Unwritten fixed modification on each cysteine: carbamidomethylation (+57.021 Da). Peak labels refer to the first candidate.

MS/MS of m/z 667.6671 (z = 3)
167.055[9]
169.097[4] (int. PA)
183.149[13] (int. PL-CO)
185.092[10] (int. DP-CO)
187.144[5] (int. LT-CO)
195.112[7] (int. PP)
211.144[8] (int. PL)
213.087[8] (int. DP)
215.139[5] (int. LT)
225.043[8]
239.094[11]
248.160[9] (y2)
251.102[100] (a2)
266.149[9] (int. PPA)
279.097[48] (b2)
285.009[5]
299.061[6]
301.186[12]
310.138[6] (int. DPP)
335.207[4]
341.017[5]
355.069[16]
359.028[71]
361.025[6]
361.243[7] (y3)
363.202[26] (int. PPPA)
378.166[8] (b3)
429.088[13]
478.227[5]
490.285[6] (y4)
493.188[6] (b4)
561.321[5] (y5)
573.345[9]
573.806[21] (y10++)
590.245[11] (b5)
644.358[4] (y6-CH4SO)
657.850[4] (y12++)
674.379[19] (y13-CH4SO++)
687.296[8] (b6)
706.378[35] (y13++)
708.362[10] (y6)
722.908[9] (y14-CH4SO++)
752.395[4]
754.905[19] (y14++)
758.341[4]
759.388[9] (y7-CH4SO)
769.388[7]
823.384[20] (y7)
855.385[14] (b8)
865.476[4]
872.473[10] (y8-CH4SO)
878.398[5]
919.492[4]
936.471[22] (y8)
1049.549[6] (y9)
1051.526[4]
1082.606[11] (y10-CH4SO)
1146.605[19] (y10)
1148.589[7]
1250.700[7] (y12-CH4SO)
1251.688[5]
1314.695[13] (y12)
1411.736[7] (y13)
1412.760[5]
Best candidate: DYVDPPPAPLLDM(ox)AELTK (prob. 0.99)
Modifications: oxidation on M13; Calculated monoisotopic mass: 1999.9812 Da; Backbone bonds with an ion: 14 of 17; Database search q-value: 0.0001; Neutral mass: 1999.979 Da; Residues the ladder does not order: D1-Y2, P7-A8, T17-K18

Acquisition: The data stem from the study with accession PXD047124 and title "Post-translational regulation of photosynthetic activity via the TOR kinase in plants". Derived from Nicotiana benthamiana. Experimental condition: material: leaf; treatment: biotin labelling; extract: streptavidin enrichment of biotinylated proteins. Proteins were subjected to digestion with trypsin. MS/MS on Q Exactive, fragmentation by HCD.